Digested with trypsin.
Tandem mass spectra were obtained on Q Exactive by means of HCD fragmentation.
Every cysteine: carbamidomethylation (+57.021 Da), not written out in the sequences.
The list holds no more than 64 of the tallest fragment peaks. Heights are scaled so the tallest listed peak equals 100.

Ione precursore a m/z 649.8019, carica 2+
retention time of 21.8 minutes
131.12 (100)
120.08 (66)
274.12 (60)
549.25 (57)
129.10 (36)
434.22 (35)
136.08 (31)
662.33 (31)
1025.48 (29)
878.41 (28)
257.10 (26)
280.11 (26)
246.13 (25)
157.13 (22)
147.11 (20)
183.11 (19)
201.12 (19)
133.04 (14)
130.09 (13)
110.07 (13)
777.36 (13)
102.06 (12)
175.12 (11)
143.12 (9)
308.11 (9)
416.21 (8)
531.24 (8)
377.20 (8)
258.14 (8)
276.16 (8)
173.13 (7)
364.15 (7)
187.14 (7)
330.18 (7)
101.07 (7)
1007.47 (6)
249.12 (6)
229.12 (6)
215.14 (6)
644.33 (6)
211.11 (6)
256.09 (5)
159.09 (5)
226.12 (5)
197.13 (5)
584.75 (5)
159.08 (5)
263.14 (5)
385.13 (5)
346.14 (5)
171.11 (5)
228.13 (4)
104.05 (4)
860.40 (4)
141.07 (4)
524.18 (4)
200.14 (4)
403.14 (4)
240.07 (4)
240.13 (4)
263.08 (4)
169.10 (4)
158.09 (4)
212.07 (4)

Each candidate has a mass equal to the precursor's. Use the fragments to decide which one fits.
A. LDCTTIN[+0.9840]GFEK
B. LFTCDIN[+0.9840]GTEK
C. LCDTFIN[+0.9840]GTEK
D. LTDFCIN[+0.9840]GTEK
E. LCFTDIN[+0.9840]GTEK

LCFTDIN[+0.9840]GTEK, listed as E. How many b and y ions does each candidate match? 3 for A, 7 for B, 8 for C, 7 for D and 10 for E.

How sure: 99%
Interpreted peaks: 102.06 -> imm. E, 120.08 -> imm. F, 129.10 -> y1-H2O, 130.09 -> y1-NH3, 133.04 -> imm. C(cam), 141.07 -> internal GT-H2O, 147.11 -> y1, 159.08 -> internal GT, 201.12 -> internal DI-CO, 229.12 -> internal DI, 246.13 -> a2, 249.12 -> internal FT, 258.14 -> y2-H2O, 274.12 -> b2, 276.16 -> y2, 280.11 -> internal CF-CO, 308.11 -> internal CF, 346.14 -> internal FTD-H2O, 364.15 -> internal FTD, 377.20 -> y3, 403.14 -> internal N[+0.9840]GTE, 416.21 -> y4-H2O, 434.22 -> y4, 524.18 -> internal CFTD, 531.24 -> y5-H2O, 549.25 -> y5, 644.33 -> y6-H2O, 662.33 -> y6, 777.36 -> y7, 860.40 -> y8-H2O, 878.41 -> y8, 1007.47 -> y9-H2O, 1025.48 -> y9